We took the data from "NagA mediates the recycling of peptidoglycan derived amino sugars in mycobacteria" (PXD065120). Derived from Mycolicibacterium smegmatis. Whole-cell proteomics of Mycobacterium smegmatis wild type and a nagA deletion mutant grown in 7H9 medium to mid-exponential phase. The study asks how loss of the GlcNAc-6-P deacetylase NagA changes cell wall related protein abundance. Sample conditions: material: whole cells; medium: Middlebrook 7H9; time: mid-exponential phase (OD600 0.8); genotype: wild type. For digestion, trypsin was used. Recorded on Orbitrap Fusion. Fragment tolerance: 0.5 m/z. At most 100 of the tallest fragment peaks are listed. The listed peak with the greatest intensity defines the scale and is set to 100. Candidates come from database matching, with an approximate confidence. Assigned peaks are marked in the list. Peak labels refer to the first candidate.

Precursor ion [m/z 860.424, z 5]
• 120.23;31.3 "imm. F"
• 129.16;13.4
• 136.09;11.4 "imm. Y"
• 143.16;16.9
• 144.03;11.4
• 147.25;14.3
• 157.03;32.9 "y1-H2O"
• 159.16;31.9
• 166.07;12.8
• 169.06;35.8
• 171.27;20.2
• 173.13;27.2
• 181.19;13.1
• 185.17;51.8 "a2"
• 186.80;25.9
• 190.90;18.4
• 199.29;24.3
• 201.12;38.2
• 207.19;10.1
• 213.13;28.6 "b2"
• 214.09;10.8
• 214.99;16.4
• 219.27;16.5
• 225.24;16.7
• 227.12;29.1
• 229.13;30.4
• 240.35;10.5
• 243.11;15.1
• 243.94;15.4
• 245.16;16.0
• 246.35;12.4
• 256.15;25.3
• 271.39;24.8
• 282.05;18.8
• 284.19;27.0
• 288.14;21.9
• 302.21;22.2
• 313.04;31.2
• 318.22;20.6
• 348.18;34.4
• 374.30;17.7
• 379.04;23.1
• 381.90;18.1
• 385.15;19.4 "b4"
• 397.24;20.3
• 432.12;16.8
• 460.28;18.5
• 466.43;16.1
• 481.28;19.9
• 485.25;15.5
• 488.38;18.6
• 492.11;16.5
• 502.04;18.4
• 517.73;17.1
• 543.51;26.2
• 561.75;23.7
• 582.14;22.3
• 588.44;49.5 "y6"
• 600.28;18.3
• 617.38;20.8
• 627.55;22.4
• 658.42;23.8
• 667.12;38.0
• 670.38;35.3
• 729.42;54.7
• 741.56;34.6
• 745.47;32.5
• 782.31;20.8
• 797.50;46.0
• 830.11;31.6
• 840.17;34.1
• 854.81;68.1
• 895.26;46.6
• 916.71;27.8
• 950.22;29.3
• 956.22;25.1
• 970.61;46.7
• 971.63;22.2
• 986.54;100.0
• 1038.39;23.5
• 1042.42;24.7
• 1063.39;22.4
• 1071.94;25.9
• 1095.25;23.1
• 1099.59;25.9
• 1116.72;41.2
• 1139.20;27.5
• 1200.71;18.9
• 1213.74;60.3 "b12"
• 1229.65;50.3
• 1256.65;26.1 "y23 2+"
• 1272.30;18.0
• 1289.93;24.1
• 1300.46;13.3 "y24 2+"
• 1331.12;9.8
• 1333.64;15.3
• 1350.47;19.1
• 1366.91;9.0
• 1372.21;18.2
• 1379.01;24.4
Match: LVGDTGEIVSIEHYGESADDKTLFREFGFTPEAVAAAAER (0.90)
Intensity explained: 13%
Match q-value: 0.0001
Protein's organism: Mycolicibacterium smegmatis